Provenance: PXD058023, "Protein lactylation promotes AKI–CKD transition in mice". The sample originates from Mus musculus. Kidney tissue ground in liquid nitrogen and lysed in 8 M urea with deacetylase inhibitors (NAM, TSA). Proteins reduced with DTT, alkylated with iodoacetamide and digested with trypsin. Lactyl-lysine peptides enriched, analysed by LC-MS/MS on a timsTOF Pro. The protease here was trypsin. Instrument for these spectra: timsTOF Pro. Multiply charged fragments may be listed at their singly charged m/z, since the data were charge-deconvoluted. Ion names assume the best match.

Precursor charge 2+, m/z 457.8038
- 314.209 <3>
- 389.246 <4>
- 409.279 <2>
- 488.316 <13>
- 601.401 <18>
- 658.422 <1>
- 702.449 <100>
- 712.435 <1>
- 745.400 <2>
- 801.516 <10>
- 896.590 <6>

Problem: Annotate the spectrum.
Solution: {"314.209": "b3", "389.246": "y3", "409.279": "b4-H2O", "488.316": "y4", "601.401": "y5", "702.449": "y6", "801.516": "y7"}

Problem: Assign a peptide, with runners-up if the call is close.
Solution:
#1 LVTLVTLR, 99%

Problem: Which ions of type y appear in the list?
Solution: y3, y4, y5, y6 and y7.

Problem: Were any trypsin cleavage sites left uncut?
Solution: Missed sites: 0.